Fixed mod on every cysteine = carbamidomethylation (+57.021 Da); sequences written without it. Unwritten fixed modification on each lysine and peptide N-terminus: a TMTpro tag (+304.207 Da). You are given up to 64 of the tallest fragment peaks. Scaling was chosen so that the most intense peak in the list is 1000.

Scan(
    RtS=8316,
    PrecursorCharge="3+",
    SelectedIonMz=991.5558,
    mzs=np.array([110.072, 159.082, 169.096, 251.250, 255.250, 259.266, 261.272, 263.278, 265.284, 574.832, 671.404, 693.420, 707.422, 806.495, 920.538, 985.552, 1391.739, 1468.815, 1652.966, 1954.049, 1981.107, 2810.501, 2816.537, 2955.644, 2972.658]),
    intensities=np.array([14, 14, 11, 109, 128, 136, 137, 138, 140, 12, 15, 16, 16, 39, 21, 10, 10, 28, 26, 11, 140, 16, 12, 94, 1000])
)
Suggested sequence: TTTVVNVEGDALGAGILNHLNQK
Confidence in the match: 90%
Competing matches: -
Chemical formula: C117[13C]14H220N32[15N]4O41
Theoretical neutral mass: 2971.6588 Da
Explained intensity: 51%
Cleavages seen: 7 of 22
Precursor neutral mass: 2971.646 Da
Order not shown by the fragments: T1-V4, E8-D10, L12-L20, N21-K23
Fragment annotation: Imm-H 110.072 | y3+ 693.420 | b4+ 707.422 | b5+ 806.495 | b6+ 920.538 | p-H2O+++ 985.552 | b11+ 1391.739 | y13+ 1652.966 | y16+ 1954.049 | p+ 2972.658

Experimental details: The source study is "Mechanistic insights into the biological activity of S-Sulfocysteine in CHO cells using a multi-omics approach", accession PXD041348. Sample source (organism): Cricetulus griseus. Digestion was done with trypsin. What were the spectra measured on? timsTOF Pro.